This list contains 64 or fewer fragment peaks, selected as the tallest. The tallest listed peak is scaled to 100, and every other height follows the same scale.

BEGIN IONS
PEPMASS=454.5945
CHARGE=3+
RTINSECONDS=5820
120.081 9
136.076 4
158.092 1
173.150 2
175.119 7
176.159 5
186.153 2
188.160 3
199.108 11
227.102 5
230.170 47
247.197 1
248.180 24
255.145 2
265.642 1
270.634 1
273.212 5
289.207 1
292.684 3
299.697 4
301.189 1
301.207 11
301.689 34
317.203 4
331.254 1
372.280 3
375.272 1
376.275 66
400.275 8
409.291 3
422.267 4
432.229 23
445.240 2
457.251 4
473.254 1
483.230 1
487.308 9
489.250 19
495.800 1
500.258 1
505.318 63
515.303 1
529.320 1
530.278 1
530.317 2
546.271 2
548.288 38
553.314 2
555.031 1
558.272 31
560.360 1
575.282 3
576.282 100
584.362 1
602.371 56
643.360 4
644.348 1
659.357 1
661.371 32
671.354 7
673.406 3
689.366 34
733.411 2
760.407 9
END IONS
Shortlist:
- [TMT6plex]-SDGSLAPEK[TMT6plex]	secure
Mods: a TMT 6/10/11-plex tag on the N-terminus and a TMT 6/10/11-plex tag on K9; Chemical formula: C53[13C]8H102N12[15N]2O20; Protein: N-acetylgalactosamine kinase (GALK2, Q01415); Location: 432-440; Taxon: Homo sapiens; Observed mass: 1360.762 Da; Order not shown by the fragments: none
Fragment assignments: 576.282 [b4], 376.275 [y1], 505.318 [y2], 602.371 [y3], 230.170 [intact tag], 548.288 [a4], 689.366 [b5], 301.689 [y3^2], 661.371 [a5], 558.272 [b4-H2O], 432.229 [b2], 489.250 [b3], 199.108 [internal PE-CO], 487.308 [y2-H2O], 760.407 [b6], 671.354 [b5-H2O], 227.102 [internal PE], 317.203 [b1], 673.406 [y4], 292.684 [y3-H2O^2], 289.207 [a1], 584.362 [y3-H2O]

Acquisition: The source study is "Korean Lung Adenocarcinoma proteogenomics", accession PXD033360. This one is from Homo sapiens. Sample conditions: material: lung tissue; clinical group: never-smoker lung adenocarcinoma without EGFR or ALK alteration; extract: tryptic peptides, high-pH reversed-phase fraction, global proteome; fraction: 3. Digestion of the proteins employed trypsin. Data were collected with HCD fragmentation on Q Exactive.